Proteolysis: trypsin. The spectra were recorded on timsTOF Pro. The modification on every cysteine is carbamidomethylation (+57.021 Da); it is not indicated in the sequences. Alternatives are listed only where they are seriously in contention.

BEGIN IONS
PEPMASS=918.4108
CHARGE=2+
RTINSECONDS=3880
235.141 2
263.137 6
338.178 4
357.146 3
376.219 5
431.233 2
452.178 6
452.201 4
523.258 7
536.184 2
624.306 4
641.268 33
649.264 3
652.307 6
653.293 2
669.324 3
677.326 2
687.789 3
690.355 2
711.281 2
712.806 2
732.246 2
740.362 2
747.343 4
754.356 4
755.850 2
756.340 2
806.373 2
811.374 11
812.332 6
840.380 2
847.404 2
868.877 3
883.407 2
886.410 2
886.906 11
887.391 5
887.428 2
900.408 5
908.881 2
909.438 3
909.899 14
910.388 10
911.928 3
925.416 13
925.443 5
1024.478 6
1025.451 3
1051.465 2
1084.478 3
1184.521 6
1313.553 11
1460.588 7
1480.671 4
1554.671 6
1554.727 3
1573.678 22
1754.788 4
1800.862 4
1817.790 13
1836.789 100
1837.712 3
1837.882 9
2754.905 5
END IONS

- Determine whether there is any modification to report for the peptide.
  Yes, the peptide is modified: oxidation on M4.

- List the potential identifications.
    VYLM[Oxidation]ECVNGIGMDYR (confidence 99%)

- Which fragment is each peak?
  641.268 [y5], 1573.678 [y13], 909.899 [p-17(2+)], 925.416 [y8], 1313.553 [y11], 811.374 [y7], 523.258 [b4], 1460.588 [y12], 1024.478 [y9], 812.332 [b6], 652.307 [b5], 1184.521 [y10], 263.137 [b2], 376.219 [b3], 624.306 [a5], 338.178 [y2], 754.356 [y6], 1025.451 [b8], 868.877 [y14(2+)], 536.184 [internal M[Oxidation]ECV], 235.141 [a2], 847.404 [b7-64], 886.410 [p-64(2+)]

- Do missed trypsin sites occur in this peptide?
  The peptide contains none.

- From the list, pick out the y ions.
  y2, y5, y6, y7, y8, y9, y10, y11, y12, y13 and y14.

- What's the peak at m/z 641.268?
  The peak at m/z 641.268 comes from y5, that is, the last 5 residues (GMDYR), charge 1+.

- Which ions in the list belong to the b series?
  b2, b3, b4, b5, b6 and b8.